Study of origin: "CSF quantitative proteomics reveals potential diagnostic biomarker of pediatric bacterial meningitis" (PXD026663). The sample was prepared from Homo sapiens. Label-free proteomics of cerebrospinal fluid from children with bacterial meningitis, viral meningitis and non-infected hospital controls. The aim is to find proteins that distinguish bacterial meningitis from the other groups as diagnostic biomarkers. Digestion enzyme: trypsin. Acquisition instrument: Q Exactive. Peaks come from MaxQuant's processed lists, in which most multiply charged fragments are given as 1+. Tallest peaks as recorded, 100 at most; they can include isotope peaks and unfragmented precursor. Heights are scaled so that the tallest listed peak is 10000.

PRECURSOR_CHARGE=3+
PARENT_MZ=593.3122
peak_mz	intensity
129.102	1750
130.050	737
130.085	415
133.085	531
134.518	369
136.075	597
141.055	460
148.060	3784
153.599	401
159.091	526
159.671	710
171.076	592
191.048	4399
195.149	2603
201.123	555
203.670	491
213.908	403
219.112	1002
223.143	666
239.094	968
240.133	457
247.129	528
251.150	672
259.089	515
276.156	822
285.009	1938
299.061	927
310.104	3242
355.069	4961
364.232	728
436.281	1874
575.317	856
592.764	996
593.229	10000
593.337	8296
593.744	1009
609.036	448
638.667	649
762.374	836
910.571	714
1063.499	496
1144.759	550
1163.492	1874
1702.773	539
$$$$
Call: LHLPADDVVSIIEEVE
Conf.: very likely
Modified residues: none | Elemental formula: C79H128N18O28 | Monoisotopic mass: 1776.9145 Da | Precursor error: +0.1 ppm | Matched intensity: 11% | Protein: Neurosecretory protein VGF (VGF, O15240) | Position in protein: 462-477 | Species: Homo sapiens | Observed mass: 1776.915 Da | Cleavage: one end was not made by the enzyme | Residues the ladder does not order: L1-H2, P4-D7, V8-E14
Assignments: 130.050 y1-H2O, 148.060 y1, 247.129 y2, 251.150 b2, 364.232 b3, 762.374 b7